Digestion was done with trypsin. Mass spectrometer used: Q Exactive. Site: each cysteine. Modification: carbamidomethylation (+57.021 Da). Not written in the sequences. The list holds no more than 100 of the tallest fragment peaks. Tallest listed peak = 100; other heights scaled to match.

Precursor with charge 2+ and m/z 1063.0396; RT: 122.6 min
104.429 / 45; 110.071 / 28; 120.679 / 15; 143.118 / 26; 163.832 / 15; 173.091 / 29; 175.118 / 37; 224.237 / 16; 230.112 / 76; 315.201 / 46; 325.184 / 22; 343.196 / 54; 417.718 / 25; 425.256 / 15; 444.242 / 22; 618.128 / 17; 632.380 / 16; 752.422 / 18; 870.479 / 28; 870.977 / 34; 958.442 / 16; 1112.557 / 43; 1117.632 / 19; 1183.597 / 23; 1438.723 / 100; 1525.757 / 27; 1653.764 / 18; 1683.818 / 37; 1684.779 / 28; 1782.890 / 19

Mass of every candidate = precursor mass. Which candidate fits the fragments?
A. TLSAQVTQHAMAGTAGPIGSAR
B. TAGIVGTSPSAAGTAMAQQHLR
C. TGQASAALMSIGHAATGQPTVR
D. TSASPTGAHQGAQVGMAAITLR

The answer is B. b and y ion matches: 2 for A, 12 for B, 2 for C and 1 for D.

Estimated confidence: firm
Fragment ions:
110.071 imm(H)
173.091 b2
175.118 y1
230.112 b3
315.201 a4
325.184 b4-18
343.196 b4
425.256 y3
752.422 y6
1112.557 y10
1183.597 y11
1438.723 y14
1525.757 y15
1683.818 y17
1782.890 y18